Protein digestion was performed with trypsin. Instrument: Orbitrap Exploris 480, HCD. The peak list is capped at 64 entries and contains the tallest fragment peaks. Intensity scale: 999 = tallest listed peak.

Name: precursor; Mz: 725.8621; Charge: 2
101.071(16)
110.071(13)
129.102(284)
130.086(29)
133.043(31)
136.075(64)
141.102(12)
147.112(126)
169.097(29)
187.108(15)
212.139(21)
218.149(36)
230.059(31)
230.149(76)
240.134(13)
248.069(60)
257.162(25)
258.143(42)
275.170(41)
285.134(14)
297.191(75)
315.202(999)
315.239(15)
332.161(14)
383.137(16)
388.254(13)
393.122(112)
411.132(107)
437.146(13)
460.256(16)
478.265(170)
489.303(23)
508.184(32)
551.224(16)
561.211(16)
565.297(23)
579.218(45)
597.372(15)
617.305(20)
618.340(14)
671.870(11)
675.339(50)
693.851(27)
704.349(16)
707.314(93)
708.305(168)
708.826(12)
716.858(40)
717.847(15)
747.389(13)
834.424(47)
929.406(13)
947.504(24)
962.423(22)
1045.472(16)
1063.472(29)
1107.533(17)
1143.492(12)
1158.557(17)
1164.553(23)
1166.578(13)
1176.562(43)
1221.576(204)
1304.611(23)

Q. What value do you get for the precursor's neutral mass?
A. Multiplying (m/z − 1.00728) by 2 gives a neutral mass of 1449.710 Da.

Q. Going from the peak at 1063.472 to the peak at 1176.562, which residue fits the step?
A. The spacing comes out at 113.090. That corresponds to leucine or isoleucine (L/I), residue mass 113.084.

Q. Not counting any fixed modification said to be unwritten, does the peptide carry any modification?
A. Yes, list carbamidomethylation on C5.

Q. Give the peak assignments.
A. y1 at 147.112, y2 at 275.170, y3 at 388.254, y4 at 489.303, y5 at 618.340, y6 at 747.389, y7 at 834.424, y8 at 947.504, y9 at 1107.533, y10 at 1164.553, y11 at 1221.576, y12^2 at 675.339, b2 at 230.149, b6 at 617.305, b9 at 962.423, b10 at 1063.472, b11 at 1176.562, b12 at 1304.611, y1-H2O at 129.102, y1-NH3 at 130.086, y2-H2O at 257.162, y2-NH3 at 258.143, b2-H2O at 212.139, b11-H2O at 1158.557, p-H2O^2 at 716.858, Q immonium at 101.071, C(cam) immonium at 133.043

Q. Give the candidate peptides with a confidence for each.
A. TKGGC(cam)LSEETIQK (0.99)

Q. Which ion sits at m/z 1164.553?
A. The ion y10 accounts for m/z 1164.553: the last 10 residues (GCLSEETIQK), charge 1+.

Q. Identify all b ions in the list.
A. b2, b6, b9, b10, b11 and b12.